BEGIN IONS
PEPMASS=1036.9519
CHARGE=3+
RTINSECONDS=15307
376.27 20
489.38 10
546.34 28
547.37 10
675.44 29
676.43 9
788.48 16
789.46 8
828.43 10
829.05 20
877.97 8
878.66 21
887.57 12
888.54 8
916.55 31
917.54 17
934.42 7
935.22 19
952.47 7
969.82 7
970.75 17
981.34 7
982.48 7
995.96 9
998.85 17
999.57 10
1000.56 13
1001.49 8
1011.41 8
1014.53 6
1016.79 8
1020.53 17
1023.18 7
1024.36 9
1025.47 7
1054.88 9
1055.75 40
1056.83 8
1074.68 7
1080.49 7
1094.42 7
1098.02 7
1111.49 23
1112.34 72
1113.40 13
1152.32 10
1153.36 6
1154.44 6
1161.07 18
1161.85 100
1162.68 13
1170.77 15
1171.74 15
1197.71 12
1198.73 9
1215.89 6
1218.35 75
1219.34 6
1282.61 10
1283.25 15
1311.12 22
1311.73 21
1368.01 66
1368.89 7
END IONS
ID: [TMT6plex]-SMAGNIIPAIATTNAVIAGLIVLEGLK[TMT6plex] 90%
PTMs: a TMT 6/10/11-plex tag on the N-terminus and a TMT 6/10/11-plex tag on K27; Calculated mass: 3107.8398 Da; Precursor mass error: -1.9 ppm; Matched intensity: 35%; Bond coverage: 14 of 26; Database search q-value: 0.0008; Source protein: SUMO-activating enzyme subunit 2 (Uba2, B1WC32); Taxon: Rattus norvegicus; Neutral mass: 3107.834 Da; Residues whose order the peaks leave open: S1-I7, P8-I10, A11-A15
Explained peaks: y1 at 376.27, y2 at 489.38, y3 at 546.34, y4 at 675.44, y5 at 788.48, y6 at 887.57, y7 at 1000.56, y9 at 1170.77, b7 at 916.55, b10 at 1197.71, b15^2+ at 828.43, b16^2+ at 877.97, b17^2+ at 934.42, b19^2+ at 998.85, b21^2+ at 1111.49, b22^2+ at 1161.07, b24^2+ at 1282.61, b25^2+ at 1311.12, b22-18^2+ at 1152.32, y3 iso1 at 547.37, y4 iso1 at 676.43, y5 iso1 at 789.46, b7 iso1 at 917.54, y7 iso1 at 1001.49, b10 iso1 at 1198.73

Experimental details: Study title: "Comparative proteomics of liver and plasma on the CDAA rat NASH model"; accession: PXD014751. This sample is of Rattus norvegicus origin. Conditions of this sample: strain: Han Wistar (RjHan:WI); time: 12 weeks on diet; diet: CDAA and CSAA animals mixed in one TMT plex. Proteins were cut into peptides with trypsin. Which instrument and fragmentation? Orbitrap Fusion Lumos and CID. Fragments were measured at unit resolution, so match them within 0.5 m/z.